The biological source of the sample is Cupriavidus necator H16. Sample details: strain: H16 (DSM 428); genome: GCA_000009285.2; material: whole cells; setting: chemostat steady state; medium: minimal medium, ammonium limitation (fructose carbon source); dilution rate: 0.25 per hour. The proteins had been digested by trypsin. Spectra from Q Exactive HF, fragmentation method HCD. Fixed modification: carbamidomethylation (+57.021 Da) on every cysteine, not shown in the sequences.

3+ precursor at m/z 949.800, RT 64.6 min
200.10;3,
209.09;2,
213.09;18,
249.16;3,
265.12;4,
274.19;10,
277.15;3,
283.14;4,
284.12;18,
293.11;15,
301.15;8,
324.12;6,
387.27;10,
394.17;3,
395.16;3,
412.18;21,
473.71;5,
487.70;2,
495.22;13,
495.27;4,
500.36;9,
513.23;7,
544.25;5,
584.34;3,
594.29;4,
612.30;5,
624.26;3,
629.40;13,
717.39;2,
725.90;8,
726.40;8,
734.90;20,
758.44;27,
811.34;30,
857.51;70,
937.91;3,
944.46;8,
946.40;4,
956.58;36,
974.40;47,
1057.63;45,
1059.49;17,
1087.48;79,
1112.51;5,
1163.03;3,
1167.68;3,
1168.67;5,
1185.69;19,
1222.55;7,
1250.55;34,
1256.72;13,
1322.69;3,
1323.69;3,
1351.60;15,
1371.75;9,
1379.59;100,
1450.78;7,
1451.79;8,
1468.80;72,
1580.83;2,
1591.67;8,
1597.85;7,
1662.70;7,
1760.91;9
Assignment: RAYSW(+31.99)DYIYEPDAQTVVEELLVR
Estimated probability: 80%
Not ruled out: anything else (confidence 20%)
Neutral mass: 2846.378 Da
Matched peaks: 1379.59 [b10]; 1087.48 [b8]; 1468.80 [y13]; 857.51 [y7]; 974.40 [b7]; 1057.63 [y9]; 956.58 [y8]; 1250.55 [b9]; 811.34 [b6]; 758.44 [y6]; 412.18 [PDAQ internal]; 734.90 [y13^2]; 1185.69 [y10]; 213.09 [PD internal]; 284.12 [PDA internal]; 1059.49 [a8]; 1351.60 [a10]; 293.11 [YE internal]; 1256.72 [y11]; 629.40 [y5]; 387.27 [y3]; 274.19 [y2]; 500.36 [y4]; 1760.91 [y15]; 1371.75 [y12]; 1451.79 [y13-NH3]; 1591.67 [b12]; 726.40 [y13-H2O^2 M+1]; 301.15 [AQT internal]; 725.90 [y13-H2O^2]; 1450.78 [y13-H2O]; 1222.55 [b20-NH3^2]; 513.23 [PDAQT internal]; 1597.85 [y14]; 1662.70 [b13]; 1168.67 [y10-NH3]; 544.25 [b8^2]; 612.30 [PDAQTV internal]; 283.14 [AQT-H2O internal]; 265.12 [YE-CO internal]; 946.40 [b15^2]; 937.91 [b15-NH3^2]; 249.16 [YI-CO internal]; 584.34 [y10-H2O^2]; 1167.68 [y10-H2O]; 200.10 [AQ internal]; 277.15 [YI internal]; 1580.83 [y14-NH3]; 487.70 [b7^2]